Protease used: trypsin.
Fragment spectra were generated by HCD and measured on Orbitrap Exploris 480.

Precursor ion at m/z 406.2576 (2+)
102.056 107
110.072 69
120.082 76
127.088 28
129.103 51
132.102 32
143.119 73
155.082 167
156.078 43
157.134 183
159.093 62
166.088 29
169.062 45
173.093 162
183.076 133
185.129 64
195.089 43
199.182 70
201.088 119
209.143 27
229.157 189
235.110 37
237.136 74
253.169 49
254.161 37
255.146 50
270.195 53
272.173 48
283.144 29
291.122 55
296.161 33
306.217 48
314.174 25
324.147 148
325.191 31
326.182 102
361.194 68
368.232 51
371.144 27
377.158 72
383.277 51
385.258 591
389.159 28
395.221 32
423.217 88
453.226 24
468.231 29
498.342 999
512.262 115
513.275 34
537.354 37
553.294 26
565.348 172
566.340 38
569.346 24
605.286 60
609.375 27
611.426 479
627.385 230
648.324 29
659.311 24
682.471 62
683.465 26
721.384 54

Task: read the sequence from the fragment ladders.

Precursor: m/z 406.2576; charge: 2+; neutral mass: 810.501 Da.

The y-ion series, read from the C-terminus, with a start of 19.018 (water plus a proton):
y1 132.102: +113.084 = L/I
y2 229.157: +97.055 = P
y3 385.258: +156.101 = R
y4 498.342: +113.084 = L/I
y5 611.426: +113.084 = L/I
y6 682.471: +71.045 = A
What remains between the final y ion and the whole peptide (MH+)? 129.04 = E

b series, read from the N-terminus, starting from a proton (1.007):
b2 201.088: +200.081 = perhaps A + E, or C + P (order unknown)
b3 314.174: +113.086 = L/I

Answer: the peptide is EALLRPL, with calculated mass 810.496 Da. The masses do not tell L from I, so that choice is not read from the ladders.

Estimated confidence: near certain
Peak identities: a1 102.06; y1 132.10; int(AL-CO) 157.13; a2 173.09; b2-H2O 183.08; int(AL) 185.13; b2 201.09; y2 229.16; int(RP) 254.16; int(LR) 270.20; b3-H2O 296.16; y5^2+ 306.22; b3 314.17; y3-NH3 368.23; int(LLR) 383.28; y3 385.26; y4 498.34; b5-H2O 565.35; y5 611.43; y6 682.47